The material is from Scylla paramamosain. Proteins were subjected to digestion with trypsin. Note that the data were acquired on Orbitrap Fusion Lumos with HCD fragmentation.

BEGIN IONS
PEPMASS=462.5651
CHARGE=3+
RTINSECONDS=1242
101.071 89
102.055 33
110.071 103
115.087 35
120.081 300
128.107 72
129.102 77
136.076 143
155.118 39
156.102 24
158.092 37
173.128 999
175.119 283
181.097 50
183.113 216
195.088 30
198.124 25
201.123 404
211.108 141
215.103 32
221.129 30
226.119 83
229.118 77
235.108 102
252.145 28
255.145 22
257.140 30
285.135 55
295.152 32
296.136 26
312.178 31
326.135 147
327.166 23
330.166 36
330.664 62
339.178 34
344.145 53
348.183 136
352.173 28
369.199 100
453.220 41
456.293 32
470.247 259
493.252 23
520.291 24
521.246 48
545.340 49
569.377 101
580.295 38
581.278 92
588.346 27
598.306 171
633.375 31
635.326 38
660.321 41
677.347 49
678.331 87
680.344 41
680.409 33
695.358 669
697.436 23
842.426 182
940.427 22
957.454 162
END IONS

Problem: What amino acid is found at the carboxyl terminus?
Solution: Arginine, symbol R.

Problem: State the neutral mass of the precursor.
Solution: 1384.673 Da [(m/z − 1.00728) × 3].

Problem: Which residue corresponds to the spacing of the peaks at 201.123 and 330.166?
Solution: It works out to 129.043, which fits glutamate (E) (residue mass 129.043).

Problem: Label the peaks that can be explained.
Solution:
175.119  y1 +R
312.178  y2 +H
369.199  y3 +G
470.247  y4 +T
598.306  y5 +Q
695.358  y6 +P
348.183  y6²⁺
842.426  y7 +F
957.454  y8 +D
201.123  b2 +TV
330.166  b3 +E
158.092  y1-NH3
295.152  y2-NH3
352.173  y3-NH3
453.220  y4-NH3
580.295  y5-H2O
581.278  y5-NH3
677.347  y6-H2O
678.331  y6-NH3
339.178  y6-H2O²⁺
940.427  y8-NH3
183.113  b2-H2O
173.128  a2
195.088  internal GH
198.124  internal PQ-CO
211.108  internal VE-H2O
215.103  internal VD
226.119  internal PQ
229.118  internal VE
296.136  internal TGH
326.135  internal EVD-H2O
327.166  internal PQT
344.145  internal EVD
521.246  internal PQTGH
101.071  Imm-Q
102.055  Imm-E
110.071  Imm-H
120.081  Imm-F

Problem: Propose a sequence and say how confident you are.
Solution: TVEVDFPQTGHR
Match probability: 99%

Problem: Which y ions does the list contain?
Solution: y1, y2, y3, y4, y5, y6, y7 and y8.

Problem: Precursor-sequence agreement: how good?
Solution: The mass error is 0.0 ppm, as the calculated m/z is 462.5651.